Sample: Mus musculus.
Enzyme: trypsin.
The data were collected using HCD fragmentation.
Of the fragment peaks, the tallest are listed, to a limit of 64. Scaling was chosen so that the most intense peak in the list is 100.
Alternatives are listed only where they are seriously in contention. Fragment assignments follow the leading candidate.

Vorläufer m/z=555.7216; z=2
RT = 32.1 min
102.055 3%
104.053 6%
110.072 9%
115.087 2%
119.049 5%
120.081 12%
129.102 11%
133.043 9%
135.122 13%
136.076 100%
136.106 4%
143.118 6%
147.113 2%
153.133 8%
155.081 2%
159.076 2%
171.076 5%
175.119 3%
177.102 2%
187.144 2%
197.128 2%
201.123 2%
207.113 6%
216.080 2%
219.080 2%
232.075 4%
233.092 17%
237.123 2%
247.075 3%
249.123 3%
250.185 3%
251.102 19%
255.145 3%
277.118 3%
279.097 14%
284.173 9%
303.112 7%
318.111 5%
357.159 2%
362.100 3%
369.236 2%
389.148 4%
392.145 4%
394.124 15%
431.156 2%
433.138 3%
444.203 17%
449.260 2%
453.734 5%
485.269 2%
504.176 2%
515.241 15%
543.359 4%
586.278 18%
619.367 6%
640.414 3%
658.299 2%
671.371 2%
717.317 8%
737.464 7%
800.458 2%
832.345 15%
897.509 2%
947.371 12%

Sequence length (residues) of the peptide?
9 residues.

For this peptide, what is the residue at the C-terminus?
That is lysine (K).

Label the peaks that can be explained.
153.13 is y1; 284.17 is y2; 444.20 is y3; 515.24 is y4; 586.28 is y5; 717.32 is y6; 832.35 is y7; 947.37 is y8; 279.10 is b2; 394.12 is b3; 135.12 is y1-H2O; 136.11 is y1-NH3; 251.10 is a2; 219.08 is int. DM-CO; 232.08 is int. AC(+57.02); 247.08 is int. DM; 303.11 is int. AAC(+57.02); 318.11 is int. DMA; 362.10 is int. DDM; 389.15 is int. DMAA; 433.14 is int. DDMA; 104.05 is imm(M); 133.04 is imm(C(cam)); 136.08 is imm(Y)

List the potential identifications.
YDDMAAC(+57.02)MK(+6.02)
Reliability: 99%

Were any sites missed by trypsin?
It has none.

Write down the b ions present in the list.
b2 and b3.

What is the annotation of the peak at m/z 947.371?
Peak m/z 947.371 -> y8: the last 8 residues (DDMAACMK), charge 1+.

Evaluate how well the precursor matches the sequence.
The theoretical m/z is 555.7216, which gives an error of -0.1 ppm.